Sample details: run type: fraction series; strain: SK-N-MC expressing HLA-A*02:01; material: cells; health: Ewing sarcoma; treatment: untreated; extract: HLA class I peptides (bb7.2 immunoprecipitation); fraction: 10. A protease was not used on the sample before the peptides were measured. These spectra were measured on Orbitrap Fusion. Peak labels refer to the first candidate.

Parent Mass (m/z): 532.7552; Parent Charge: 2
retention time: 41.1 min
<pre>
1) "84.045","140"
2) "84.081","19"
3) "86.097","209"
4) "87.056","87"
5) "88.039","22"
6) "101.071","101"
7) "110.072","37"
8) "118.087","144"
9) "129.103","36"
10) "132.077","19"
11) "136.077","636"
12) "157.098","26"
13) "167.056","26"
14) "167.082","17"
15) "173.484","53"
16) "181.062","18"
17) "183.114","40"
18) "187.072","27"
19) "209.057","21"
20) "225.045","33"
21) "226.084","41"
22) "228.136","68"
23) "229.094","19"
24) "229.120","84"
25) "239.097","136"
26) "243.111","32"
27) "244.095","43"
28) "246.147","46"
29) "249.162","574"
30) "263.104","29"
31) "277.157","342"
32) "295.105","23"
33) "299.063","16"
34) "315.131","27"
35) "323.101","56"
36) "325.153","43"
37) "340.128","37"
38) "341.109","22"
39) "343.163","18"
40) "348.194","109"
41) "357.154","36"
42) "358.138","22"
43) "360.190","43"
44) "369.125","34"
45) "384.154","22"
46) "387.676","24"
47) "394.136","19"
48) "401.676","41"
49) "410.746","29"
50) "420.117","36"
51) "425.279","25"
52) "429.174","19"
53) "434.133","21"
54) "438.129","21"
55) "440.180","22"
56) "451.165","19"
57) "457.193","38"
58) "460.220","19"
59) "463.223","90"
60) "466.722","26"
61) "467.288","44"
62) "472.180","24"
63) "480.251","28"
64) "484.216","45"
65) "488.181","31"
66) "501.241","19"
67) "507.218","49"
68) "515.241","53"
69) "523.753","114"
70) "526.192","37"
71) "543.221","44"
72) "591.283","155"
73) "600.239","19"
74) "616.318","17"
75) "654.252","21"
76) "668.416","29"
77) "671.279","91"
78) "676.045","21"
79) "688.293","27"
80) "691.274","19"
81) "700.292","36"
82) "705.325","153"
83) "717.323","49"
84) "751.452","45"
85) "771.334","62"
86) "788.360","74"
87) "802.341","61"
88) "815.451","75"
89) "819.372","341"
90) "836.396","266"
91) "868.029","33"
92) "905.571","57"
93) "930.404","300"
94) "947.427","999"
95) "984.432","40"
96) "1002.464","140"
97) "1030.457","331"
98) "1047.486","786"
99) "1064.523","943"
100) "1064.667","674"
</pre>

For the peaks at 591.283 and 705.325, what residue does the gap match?
The observed gap, 114.042, agrees with the residue mass of asparagine (N), 114.043.

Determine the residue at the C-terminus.
Valine (V)

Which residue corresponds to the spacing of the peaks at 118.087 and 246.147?
The match is glutamine (Q): gap 128.060, residue mass 128.059.

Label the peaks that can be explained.
- y1 +V, 118.087
- y2 +Q, 246.147
- y3 +N, 360.190
- y6 +DQN, 717.323
- y7 +A, 788.360
- b2 +YL, 277.157
- b3 +A, 348.194
- b4 +D, 463.223
- b5 +Q, 591.283
- b6 +N, 705.325
- b7 +N, 819.372
- b8 +Q, 947.427
- y2-18, 228.136
- y2-17, 229.120
- y3-17, 343.163
- y6-17, 700.292
- y7-17, 771.334
- b6-17, 688.293
- b7-17, 802.341
- b8-17, 930.404
- a2, 249.162
- parent-18^2, 523.753
- AD internal, 187.072
- NN internal, 229.094
- QN internal, 243.111
- DQ internal, 244.095
- ADQ internal, 315.131
- QNN internal, 357.154
- DQN internal, 358.138
- ADQN internal, 429.174
- DQNN internal, 472.180
- imm(Q-17), 84.045
- imm(L/I), 86.097
- imm(N), 87.056
- imm(D), 88.039
- imm(Q), 101.071
- imm(Y), 136.077

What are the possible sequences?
{"YLADQNNQV": 0.99}